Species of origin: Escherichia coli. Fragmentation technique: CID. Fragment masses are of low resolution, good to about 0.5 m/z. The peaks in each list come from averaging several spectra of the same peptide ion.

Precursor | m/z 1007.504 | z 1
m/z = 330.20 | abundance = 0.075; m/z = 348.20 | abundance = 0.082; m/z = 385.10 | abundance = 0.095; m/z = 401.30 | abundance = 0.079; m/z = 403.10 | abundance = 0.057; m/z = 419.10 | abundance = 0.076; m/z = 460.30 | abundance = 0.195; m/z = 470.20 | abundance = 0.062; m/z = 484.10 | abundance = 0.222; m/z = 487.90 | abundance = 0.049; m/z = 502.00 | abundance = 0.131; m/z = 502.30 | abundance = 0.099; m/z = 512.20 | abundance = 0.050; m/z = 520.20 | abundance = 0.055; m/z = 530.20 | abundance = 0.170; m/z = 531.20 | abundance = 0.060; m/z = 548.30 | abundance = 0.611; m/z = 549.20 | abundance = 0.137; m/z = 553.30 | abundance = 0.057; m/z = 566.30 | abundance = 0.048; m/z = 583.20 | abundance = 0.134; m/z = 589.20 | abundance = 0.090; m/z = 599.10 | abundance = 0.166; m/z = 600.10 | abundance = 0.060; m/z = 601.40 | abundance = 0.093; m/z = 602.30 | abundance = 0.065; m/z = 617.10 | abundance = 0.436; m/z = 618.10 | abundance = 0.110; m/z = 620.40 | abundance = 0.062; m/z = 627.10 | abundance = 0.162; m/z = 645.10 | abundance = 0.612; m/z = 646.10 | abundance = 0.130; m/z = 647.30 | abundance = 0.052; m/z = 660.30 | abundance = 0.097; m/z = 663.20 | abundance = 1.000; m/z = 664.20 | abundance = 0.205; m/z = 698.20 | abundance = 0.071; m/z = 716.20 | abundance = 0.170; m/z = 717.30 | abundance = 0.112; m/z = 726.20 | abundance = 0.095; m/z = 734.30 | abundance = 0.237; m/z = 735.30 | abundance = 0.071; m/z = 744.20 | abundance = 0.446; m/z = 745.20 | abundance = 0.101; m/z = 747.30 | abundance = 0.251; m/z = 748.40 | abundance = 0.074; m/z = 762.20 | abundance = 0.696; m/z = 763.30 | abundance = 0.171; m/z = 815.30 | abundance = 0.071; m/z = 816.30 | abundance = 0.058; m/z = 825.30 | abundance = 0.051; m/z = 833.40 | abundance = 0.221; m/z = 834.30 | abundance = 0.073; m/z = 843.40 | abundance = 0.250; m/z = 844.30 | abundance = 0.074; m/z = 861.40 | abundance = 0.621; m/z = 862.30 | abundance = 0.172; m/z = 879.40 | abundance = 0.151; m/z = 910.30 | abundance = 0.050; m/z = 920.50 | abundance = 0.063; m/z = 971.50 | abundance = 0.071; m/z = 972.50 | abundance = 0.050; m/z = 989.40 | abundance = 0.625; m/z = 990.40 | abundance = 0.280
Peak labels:
m/z 663.20: b6
m/z 762.20: b7
m/z 989.40: precursor-H2O
m/z 861.40: b8
m/z 645.10: b6-H2O
m/z 548.30: b5
m/z 744.20: b7-H2O
m/z 747.30: y7
m/z 843.40: b8-H2O
m/z 734.30: a7
m/z 833.40: a8
m/z 664.20: b6 isotope
m/z 460.30: y4
m/z 862.30: b8 isotope
m/z 763.30: b7 isotope
m/z 530.20: b5-H2O
m/z 549.20: b5 isotope
m/z 646.10: b6-H2O isotope
m/z 745.20: b7-H2O isotope
m/z 660.30: y6
m/z 589.20: y5
m/z 348.20: b3
m/z 844.30: b8-H2O isotope
m/z 748.40: y7 isotope
m/z 531.20: b5-H2O isotope
Candidate: PYSAEDVVK - 99%
Bond coverage: 7 of 8
Protein: Isocitrate lyase (aceA, P0A9G6)
Protein positions: 26-34
Species: Escherichia coli